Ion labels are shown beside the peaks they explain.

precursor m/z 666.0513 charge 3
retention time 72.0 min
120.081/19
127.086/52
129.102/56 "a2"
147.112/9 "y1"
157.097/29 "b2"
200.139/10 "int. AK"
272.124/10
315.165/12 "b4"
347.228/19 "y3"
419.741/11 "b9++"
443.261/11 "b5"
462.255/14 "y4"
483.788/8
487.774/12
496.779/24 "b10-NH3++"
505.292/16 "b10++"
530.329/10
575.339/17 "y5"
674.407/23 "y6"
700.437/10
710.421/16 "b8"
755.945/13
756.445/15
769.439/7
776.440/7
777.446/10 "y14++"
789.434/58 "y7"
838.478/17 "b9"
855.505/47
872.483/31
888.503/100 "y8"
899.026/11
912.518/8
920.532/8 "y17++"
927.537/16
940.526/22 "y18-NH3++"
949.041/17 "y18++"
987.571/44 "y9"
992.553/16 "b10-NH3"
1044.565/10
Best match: VGSAKPGLQK(+43.01)VVDVLDSIK (0.99)
Modifications: carbamylation on K10 | Mass error: -2.2 ppm | Intensity explained: 66% | Cleavages seen: 14 of 18 | Organism: Homo sapiens | Measured neutral mass: 1995.132 Da

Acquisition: The sample under study is from Homo sapiens. Experimental condition: clinical group: histologically normal; time: adult; material: kidney; extract: SDS-PAGE gel protein fractionation; method: gel fractionation, LTQ Orbitrap Velos; fraction: 13. Protease: trypsin. Frag. method: HCD.